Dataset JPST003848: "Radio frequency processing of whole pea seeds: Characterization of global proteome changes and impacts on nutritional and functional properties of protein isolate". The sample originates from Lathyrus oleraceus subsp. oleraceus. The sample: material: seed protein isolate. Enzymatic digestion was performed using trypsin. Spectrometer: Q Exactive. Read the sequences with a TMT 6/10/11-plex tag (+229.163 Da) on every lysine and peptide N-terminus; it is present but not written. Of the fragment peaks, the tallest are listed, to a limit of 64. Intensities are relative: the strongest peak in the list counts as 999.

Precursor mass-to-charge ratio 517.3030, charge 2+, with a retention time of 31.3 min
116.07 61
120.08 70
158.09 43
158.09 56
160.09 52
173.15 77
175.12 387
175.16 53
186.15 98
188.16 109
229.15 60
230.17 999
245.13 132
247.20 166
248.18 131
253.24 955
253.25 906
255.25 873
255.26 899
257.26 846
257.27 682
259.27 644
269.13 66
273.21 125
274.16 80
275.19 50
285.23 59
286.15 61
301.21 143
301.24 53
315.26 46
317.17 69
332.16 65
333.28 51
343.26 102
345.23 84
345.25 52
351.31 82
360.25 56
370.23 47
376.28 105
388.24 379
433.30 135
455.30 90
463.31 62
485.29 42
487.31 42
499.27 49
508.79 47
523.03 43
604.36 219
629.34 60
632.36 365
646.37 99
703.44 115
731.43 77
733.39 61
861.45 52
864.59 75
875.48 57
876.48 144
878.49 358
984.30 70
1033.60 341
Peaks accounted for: 175.12 (y1+ +R), 646.37 (y5+), 733.39 (y6+ +S), 301.21 (b1+ +A), 388.24 (b2+ +S), 485.29 (b3+ +P), 632.36 (b4+ +F), 731.43 (b5+ +V), 158.09 (y1-NH3+), 286.15 (y2-NH3+), 629.34 (y5-NH3+), 370.23 (b2-H2O+), 273.21 (a1+), 360.25 (a2+), 604.36 (a4+), 703.44 (a5+), 508.79 (parent-NH3++), 1033.60 (parent+), 120.08 (immonium F), 230.17 (whole tag)
Assignment: ASPFVQR
Estimated confidence: 0.99
Next best: none
Precursor error: -0.5 ppm
Share of listed intensity explained: 30%
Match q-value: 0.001
Protein's organism: Pisum sativum